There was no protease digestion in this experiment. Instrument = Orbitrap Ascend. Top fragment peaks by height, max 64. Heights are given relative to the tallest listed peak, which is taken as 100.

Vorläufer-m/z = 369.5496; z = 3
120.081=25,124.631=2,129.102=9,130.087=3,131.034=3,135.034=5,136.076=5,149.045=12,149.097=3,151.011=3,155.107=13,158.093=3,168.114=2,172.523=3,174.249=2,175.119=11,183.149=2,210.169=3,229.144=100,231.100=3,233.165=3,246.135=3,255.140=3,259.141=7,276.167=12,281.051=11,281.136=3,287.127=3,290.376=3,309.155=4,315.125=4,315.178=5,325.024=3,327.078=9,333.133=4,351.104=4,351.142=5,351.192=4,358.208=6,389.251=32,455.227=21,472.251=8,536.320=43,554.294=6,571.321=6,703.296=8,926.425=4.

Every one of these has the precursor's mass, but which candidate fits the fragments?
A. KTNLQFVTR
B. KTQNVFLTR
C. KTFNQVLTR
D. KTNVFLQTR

Chosen: B (KTQNVFLTR). How many b and y ions does each candidate match? 3 for A, 7 for B, 4 for C and 2 for D.

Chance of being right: 99%
Peak assignments:
* 120.081 = immonium F
* 158.093 = y1-17
* 175.119 = y1
* 259.141 = y2-17
* 276.167 = y2
* 358.208 = b3
* 389.251 = y3
* 455.227 = b4-17
* 472.251 = b4
* 536.320 = y4
* 554.294 = b5-17
* 571.321 = b5